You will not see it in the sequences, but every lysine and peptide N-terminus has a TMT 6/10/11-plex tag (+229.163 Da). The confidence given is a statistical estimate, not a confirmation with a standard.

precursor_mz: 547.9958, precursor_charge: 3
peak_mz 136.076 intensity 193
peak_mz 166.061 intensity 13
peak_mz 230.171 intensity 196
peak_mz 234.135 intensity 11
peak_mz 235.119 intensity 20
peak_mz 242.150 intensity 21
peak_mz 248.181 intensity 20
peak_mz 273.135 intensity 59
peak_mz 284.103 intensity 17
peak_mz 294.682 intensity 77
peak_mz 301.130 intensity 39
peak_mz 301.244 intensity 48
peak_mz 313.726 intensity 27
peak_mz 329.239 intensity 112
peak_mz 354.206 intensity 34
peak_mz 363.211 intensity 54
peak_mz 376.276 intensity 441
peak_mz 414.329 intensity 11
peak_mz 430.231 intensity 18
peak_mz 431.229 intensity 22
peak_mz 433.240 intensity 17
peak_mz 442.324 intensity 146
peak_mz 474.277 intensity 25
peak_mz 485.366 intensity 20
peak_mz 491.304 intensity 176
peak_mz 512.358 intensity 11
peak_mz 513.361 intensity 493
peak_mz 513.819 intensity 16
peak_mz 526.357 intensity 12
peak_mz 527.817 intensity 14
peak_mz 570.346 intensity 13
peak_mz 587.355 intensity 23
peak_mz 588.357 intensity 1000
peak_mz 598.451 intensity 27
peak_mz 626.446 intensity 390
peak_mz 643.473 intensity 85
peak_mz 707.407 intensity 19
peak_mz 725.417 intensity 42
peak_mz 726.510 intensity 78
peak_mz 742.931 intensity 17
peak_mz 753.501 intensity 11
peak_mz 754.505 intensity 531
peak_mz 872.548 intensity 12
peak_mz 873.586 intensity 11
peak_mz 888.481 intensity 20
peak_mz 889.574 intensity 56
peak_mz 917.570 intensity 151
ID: VLALQYHPDK
Confidence: very strong
Modified residues: only the fixed ones | Elemental formula: C71[13C]8H126N16[15N]2O19 | Theoretical neutral mass: 1640.9656 Da | Share of listed intensity explained: 93% | Observed mass: 1640.966 Da
Peak identities:
imm Y 136.076
intact tag 230.171
int(HP) 235.119
int(LQ) 242.150
int(YH-CO) 273.135
y3++ 294.682
int(YH) 301.130
a1 301.244
b1 329.239
y4-H2O++ 354.206
y4++ 363.211
y1 376.276
a2 414.329
b2 442.324
y2-NH3 474.277
a3 485.366
y2 491.304
b3 513.361
b7++ 527.817
y3-H2O 570.346
y3 588.357
a4 598.451
b4 626.446
y4-H2O 707.407
y4 725.417
a5 726.510
b5 754.505
y5 888.481
a6 889.574
b6 917.570

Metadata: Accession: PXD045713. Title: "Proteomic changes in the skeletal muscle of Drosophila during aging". The sample analysed here came from Drosophila melanogaster. Conditions of this sample: run type: fraction series; strain: w1118; material: thorax (skeletal muscle), male; mixed conditions: age 1 week and 8 weeks; fraction: 9. Proteolysis: trypsin. The measurements used Orbitrap Fusion as the mass spectrometer and HCD for fragmentation.